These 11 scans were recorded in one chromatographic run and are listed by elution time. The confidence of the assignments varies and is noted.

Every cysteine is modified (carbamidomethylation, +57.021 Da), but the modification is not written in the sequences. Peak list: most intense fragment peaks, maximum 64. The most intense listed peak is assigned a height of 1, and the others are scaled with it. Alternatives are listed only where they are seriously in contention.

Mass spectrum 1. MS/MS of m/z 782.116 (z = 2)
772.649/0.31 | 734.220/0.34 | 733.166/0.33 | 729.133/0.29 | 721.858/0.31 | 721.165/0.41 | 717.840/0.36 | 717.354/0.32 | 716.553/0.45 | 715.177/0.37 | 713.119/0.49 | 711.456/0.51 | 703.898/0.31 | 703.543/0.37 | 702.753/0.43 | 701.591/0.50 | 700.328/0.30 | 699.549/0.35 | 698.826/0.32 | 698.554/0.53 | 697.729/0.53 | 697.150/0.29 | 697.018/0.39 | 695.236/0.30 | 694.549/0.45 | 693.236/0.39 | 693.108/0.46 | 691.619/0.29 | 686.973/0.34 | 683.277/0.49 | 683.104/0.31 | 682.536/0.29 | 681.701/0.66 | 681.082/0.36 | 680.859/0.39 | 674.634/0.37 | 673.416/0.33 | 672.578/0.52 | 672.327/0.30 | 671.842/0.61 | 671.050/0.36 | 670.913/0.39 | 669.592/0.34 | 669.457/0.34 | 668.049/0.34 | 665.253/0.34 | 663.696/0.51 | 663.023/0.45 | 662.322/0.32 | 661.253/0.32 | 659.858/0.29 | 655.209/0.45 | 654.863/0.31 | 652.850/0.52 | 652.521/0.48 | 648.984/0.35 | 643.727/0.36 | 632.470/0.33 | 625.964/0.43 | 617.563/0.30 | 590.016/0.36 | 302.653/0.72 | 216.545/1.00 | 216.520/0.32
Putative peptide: no reliable match

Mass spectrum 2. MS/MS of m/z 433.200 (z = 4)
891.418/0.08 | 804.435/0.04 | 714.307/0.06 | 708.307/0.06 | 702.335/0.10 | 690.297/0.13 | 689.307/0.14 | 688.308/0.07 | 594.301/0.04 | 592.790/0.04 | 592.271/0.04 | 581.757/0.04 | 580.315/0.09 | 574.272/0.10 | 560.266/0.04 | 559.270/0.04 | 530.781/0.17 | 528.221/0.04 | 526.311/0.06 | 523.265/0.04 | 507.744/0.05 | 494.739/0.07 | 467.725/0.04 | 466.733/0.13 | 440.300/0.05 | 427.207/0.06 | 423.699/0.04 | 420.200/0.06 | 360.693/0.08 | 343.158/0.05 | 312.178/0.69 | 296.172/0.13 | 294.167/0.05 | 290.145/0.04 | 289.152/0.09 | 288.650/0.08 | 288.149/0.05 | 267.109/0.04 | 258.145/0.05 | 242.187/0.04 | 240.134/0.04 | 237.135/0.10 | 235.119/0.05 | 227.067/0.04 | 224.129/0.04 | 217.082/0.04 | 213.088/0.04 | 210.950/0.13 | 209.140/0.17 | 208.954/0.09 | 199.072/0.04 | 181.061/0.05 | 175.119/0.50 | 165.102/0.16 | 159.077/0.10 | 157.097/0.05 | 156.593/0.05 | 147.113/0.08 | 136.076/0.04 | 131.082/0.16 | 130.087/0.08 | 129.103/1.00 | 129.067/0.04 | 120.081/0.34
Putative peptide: unknown

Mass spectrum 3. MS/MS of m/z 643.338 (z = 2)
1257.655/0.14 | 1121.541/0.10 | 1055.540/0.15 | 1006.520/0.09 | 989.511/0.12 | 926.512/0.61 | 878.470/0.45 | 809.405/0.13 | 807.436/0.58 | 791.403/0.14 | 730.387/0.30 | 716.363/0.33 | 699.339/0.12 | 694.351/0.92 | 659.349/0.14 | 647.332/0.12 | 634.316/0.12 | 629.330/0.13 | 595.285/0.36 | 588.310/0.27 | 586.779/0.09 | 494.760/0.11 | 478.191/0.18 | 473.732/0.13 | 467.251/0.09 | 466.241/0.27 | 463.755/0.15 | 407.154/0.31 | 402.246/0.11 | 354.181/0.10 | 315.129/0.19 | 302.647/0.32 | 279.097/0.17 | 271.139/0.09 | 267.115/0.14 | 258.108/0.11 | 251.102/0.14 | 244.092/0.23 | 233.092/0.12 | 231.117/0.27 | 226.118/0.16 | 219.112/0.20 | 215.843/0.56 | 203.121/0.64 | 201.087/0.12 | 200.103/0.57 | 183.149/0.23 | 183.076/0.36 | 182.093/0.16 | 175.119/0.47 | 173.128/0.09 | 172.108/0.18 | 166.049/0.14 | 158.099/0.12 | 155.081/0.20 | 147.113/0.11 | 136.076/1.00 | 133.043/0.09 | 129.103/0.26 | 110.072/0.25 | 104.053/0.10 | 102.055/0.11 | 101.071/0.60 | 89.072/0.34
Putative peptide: unknown

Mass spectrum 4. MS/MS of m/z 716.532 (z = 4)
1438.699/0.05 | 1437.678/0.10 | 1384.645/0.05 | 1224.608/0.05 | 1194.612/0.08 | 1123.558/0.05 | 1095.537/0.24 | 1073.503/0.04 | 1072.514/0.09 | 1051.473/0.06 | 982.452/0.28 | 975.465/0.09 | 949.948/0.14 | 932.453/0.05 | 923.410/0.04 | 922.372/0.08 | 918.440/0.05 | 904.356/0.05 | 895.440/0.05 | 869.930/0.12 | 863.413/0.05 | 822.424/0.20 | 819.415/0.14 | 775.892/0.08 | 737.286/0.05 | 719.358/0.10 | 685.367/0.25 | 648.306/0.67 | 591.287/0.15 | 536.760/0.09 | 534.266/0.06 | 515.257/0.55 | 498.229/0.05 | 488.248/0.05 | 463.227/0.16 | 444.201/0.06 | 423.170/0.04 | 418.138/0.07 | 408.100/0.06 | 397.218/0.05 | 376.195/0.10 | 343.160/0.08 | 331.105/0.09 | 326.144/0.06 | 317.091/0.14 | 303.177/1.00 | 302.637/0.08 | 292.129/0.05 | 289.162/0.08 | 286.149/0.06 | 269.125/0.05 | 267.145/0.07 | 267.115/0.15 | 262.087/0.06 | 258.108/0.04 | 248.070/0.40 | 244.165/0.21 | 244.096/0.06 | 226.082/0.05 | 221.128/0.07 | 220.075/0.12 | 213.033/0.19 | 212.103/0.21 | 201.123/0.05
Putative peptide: unknown

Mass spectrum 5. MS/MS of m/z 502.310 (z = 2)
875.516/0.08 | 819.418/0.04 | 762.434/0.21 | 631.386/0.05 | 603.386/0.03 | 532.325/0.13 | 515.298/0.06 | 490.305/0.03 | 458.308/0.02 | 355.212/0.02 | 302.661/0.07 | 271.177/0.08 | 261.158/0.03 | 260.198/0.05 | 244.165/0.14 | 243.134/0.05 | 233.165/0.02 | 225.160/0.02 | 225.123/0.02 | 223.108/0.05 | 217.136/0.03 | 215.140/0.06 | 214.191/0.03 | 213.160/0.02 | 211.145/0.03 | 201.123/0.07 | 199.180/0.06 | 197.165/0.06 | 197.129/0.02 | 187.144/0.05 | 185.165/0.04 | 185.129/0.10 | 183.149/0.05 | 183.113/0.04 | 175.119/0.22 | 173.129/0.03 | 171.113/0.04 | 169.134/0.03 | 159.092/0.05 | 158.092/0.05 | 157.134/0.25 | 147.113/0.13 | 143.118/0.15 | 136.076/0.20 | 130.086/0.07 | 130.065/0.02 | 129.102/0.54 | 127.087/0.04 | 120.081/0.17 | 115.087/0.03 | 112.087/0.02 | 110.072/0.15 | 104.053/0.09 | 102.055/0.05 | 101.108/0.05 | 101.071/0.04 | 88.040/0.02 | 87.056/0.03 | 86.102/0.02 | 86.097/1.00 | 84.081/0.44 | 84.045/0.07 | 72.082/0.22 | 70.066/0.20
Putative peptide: KIMVPLFR
Estimated confidence: 95%
Alternative assignments: none
Matched intensity: 51%
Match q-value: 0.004
Protein's organism: Echinococcus multilocularis
Identified fragments: 86.097: immonium L/I | 84.081: immonium K-NH3 | 72.082: immonium V | 175.119: y1 | 762.434: y6 | 70.066: immonium P | 120.081: immonium F | 532.325: y4 | 104.053: immonium M | 875.516: y7 | 515.298: y4-NH3 | 101.108: a1 | 183.149: PL-CO internal | 631.386: y5 | 158.092: y1-NH3 | 261.158: LF internal | 214.191: a2 | 169.134: VP-CO internal | 211.145: PL internal | 355.212: b3-H2O | 112.087: immonium R-NH3 | 225.160: b2-NH3 | 197.129: VP internal | 233.165: LF-CO internal

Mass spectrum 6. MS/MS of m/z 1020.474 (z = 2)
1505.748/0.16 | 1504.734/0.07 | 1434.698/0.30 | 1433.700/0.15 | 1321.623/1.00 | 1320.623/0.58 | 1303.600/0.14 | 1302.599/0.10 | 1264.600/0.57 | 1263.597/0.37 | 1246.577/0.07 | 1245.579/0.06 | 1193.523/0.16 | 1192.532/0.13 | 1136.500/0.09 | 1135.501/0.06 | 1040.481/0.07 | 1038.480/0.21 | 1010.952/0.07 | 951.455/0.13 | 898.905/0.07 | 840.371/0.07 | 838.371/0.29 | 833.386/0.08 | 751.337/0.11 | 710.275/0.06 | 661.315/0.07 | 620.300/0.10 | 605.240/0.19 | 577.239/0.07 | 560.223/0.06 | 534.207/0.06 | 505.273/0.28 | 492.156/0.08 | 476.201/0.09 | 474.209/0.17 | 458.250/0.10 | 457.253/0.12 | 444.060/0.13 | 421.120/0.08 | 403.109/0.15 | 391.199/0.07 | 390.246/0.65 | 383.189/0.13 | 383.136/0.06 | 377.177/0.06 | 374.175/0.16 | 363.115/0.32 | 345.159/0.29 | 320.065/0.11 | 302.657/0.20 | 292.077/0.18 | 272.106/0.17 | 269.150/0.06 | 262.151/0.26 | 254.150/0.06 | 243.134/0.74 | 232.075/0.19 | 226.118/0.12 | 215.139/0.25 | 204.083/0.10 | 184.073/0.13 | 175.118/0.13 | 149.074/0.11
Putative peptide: none found

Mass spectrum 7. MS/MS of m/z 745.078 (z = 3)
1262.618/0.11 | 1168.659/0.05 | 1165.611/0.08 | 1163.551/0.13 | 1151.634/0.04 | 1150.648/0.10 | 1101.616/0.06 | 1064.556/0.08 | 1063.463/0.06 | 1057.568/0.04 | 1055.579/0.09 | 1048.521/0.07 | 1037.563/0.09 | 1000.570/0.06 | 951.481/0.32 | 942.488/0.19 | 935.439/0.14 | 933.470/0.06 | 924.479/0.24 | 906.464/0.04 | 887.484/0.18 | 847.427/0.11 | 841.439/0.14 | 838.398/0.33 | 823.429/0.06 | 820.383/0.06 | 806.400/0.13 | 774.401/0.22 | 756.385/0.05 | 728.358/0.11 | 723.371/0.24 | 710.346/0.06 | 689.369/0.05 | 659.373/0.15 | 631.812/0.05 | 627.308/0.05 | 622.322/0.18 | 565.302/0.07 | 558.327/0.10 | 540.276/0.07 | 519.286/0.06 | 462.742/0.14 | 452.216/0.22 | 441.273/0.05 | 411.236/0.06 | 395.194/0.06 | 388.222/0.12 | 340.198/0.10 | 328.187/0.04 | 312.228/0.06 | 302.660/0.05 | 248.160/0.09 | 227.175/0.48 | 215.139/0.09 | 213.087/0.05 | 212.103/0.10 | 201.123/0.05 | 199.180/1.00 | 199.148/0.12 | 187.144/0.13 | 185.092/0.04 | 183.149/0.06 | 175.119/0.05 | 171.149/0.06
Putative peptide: no peptide assigned

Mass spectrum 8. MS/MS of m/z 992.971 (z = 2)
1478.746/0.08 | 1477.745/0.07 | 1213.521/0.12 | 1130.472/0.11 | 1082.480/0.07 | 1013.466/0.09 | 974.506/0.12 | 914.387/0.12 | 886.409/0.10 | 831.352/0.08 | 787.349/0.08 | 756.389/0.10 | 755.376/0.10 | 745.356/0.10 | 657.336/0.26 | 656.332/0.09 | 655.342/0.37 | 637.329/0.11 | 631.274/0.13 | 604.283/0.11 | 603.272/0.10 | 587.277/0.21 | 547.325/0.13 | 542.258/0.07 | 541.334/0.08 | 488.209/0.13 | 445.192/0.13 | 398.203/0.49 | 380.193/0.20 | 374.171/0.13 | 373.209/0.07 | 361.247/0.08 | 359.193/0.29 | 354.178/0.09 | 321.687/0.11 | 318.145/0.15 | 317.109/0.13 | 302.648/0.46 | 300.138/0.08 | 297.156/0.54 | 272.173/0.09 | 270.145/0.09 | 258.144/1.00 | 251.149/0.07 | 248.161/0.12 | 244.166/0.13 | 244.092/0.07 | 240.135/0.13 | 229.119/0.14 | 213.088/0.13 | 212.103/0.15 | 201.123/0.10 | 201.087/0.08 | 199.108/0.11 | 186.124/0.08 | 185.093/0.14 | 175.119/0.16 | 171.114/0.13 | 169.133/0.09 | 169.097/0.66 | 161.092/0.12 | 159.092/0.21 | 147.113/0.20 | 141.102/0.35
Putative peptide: no reliable match

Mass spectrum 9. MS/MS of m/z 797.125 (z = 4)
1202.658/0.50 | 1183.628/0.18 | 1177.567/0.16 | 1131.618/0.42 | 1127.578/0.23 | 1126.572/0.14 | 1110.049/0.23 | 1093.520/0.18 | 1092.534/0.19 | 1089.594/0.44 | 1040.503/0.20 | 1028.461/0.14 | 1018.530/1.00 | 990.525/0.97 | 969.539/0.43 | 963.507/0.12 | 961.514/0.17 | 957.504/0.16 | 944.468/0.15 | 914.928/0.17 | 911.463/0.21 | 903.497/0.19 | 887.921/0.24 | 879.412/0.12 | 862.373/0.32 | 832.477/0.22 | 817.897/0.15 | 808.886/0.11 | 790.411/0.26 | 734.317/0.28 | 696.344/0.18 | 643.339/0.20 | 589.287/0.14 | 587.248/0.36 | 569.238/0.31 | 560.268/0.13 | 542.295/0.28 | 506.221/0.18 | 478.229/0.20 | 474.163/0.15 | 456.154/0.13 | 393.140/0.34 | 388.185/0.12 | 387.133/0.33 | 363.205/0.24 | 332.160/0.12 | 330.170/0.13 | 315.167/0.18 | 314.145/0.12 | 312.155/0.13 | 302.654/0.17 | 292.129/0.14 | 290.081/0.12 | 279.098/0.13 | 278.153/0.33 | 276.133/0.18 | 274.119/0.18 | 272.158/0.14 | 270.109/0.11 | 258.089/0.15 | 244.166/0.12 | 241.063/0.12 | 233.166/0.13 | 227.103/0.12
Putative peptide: unknown
Part of the spectrum fits: YDNLVSLFTPNSPK, 2+, precursor 797.91. Ions: 244.166: y2 | 279.098: b2 | 393.140: b3 | 506.221: b4 | 542.295: y5 | 643.339: y6 | 790.411: y7 | 903.497: y8 | 990.525: y9 | 1089.594: y10

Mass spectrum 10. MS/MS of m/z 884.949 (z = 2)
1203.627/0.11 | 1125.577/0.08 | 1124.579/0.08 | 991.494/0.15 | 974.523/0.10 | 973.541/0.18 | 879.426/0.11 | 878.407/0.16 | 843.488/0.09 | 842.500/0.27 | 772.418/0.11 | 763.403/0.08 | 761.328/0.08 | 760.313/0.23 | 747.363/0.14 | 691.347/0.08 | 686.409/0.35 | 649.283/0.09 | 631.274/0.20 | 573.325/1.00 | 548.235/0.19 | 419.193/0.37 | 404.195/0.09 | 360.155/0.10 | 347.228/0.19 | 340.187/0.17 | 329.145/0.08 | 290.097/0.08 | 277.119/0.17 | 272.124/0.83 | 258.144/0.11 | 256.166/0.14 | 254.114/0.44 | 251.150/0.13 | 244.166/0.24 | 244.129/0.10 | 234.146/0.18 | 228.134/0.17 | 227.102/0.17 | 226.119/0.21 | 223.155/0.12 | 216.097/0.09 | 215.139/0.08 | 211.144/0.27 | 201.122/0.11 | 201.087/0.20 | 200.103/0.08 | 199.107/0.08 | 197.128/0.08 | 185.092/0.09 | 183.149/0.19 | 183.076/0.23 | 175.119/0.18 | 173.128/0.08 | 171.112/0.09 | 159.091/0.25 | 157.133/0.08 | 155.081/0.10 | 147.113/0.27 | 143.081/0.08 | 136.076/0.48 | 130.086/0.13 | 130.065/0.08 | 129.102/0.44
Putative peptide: unknown

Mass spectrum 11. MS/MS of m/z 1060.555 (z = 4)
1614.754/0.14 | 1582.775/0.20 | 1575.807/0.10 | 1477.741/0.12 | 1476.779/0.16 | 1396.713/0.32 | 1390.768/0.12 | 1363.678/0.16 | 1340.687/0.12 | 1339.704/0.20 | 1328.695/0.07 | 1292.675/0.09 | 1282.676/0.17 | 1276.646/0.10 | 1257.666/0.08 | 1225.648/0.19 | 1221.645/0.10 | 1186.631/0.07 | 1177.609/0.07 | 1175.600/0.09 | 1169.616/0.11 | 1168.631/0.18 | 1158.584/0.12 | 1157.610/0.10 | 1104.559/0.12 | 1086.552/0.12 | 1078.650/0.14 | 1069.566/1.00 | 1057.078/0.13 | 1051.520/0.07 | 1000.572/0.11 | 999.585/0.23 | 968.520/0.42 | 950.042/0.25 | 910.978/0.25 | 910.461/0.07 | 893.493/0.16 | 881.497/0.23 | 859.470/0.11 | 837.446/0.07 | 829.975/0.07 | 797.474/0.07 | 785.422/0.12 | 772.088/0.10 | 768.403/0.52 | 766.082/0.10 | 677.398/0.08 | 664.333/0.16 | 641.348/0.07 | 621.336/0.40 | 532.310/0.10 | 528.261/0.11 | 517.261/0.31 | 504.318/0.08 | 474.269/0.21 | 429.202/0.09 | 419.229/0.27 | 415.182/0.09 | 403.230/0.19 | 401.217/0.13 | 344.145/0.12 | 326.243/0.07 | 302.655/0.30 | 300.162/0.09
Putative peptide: no confident match

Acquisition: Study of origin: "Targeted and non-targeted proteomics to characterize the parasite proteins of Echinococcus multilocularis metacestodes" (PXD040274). This sample is of Echinococcus multilocularis origin. Sample conditions: material: metacestode vesicle tissue; method: nanoLC C18, Q Exactive, data-dependent label-free. The digesting enzyme was trypsin. Fragment ions were generated by HCD.